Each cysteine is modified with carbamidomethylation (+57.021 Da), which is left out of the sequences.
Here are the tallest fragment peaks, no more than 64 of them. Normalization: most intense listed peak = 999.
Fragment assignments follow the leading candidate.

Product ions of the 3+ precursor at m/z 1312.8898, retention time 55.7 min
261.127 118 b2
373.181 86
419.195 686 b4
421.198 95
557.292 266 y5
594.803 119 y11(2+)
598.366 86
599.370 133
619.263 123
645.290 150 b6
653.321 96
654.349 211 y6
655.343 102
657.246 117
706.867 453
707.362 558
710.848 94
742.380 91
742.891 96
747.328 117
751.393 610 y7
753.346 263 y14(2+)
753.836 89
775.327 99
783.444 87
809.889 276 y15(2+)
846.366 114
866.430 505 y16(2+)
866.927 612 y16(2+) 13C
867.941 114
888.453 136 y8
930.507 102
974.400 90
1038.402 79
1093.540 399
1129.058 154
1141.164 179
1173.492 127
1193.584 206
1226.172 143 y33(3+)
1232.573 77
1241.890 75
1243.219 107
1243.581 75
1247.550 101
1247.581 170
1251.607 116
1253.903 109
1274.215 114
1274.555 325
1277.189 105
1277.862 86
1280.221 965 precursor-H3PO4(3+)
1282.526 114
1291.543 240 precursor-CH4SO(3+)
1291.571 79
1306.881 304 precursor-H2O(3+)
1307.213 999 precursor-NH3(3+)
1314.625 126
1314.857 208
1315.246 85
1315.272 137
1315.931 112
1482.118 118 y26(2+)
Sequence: M[Oxidation]LGTPEEAES[Phospho]S[Phospho]EDEAGPWILLSDDKGDHPPPPESK
Assignment confidence: 90%
Modifications: oxidation on M1, phosphorylation on S10 and phosphorylation on S11 | Share of listed intensity explained: 51% | Protein's organism: Homo sapiens | Measured neutral mass: 3935.648 Da | Order not fixed by the main ion series: M1-L2, G3-T4, P5-E6, E7-E9, S10-I19, S22-D24, K25-D27, P31-K35

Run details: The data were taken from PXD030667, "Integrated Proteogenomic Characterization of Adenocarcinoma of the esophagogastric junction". The biological material was derived from Homo sapiens. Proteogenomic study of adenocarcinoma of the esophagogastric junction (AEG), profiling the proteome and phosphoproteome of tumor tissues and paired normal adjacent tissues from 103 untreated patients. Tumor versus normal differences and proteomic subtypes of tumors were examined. Proteins were proteolysed with trypsin. The data come from autoflex.